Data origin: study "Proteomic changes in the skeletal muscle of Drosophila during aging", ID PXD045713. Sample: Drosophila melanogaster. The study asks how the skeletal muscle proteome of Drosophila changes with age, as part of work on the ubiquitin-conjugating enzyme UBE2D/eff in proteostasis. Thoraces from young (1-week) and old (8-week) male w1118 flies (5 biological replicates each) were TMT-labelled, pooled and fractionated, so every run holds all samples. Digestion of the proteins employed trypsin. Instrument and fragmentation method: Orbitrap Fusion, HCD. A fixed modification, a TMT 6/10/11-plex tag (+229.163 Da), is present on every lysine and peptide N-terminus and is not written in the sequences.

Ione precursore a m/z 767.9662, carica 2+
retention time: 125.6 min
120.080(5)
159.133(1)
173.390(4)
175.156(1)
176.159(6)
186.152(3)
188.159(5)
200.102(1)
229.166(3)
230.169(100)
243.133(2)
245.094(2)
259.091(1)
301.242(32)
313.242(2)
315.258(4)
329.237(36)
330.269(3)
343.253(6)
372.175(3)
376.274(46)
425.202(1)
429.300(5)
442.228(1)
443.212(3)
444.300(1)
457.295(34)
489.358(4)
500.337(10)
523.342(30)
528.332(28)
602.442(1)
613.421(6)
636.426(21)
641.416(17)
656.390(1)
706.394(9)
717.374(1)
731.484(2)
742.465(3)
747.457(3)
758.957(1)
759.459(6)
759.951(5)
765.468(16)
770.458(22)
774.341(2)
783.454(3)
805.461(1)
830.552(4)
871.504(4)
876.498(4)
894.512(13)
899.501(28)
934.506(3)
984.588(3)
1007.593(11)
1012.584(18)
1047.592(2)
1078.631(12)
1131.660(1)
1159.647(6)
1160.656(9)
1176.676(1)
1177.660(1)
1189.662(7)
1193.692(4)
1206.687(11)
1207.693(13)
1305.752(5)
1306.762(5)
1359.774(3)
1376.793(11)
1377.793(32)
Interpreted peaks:
F immonium	120.08
internal QA	200.10
whole tag	230.17
internal LE	243.13
internal EE	259.09
a1	301.24
b1	329.24
internal LEE	372.18
y1	376.27
a2	429.30
internal QALE	442.23
internal ALEE	443.21
b2	457.30
a3	500.34
y2	523.34
b3	528.33
a4	613.42
y3	636.43
b4	641.42
a5	742.47
y4-H2O	747.46
p-H2O++	758.96
y4	765.47
b5	770.46
a6	871.50
y5-H2O	876.50
y5	894.51
b6	899.50
a7	984.59
y6	1007.59
b7	1012.58
y7	1078.63
a8	1131.66
b8	1159.65
y8-NH3	1189.66
y8	1206.69
y8 13C	1207.69
Best candidate: VQALEELFK, very high
Formula: C66[13C]8H121N13[15N]2O19 | Theoretical neutral mass: 1533.9172 Da | Precursor error: +0.4 ppm | Intensity explained: 78% | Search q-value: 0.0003 | Protein's organism: Drosophila melanogaster | Residues whose order the peaks leave open: none